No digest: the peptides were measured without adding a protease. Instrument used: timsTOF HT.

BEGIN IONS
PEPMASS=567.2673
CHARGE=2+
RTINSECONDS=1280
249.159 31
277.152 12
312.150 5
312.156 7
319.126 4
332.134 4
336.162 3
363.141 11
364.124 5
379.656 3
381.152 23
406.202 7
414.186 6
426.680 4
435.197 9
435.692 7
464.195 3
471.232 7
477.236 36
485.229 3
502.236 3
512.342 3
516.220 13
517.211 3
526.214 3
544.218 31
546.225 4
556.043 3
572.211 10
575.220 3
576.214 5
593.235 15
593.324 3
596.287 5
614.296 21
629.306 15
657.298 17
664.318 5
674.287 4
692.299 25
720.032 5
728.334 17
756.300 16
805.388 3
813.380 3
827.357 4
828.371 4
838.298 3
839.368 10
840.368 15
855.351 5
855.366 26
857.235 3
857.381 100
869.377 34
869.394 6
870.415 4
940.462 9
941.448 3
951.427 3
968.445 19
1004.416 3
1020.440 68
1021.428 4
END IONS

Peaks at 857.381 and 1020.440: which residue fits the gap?
gap=163.059; residue=tyrosine (Y); residue mass=163.063

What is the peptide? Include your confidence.
IYENHPDVF
Confidence: very strong
Runners-up: -

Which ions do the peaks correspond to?
249.159 -> a2, 277.152 -> b2, 312.156 -> PDV internal, 363.141 -> ENH-18 internal, 381.152 -> ENH internal, 406.202 -> b3, 426.680 -> b7-17(2+), 435.197 -> b7(2+), 477.236 -> y4, 502.236 -> b4-18, 544.218 -> YENH internal, 596.287 -> y5-18, 614.296 -> y5, 629.306 -> a5, 657.298 -> b5, 728.334 -> y6, 839.368 -> y7-18, 840.368 -> y7-17, 857.381 -> y7, 869.377 -> b7, 951.427 -> b8-17, 968.445 -> b8, 1020.440 -> y8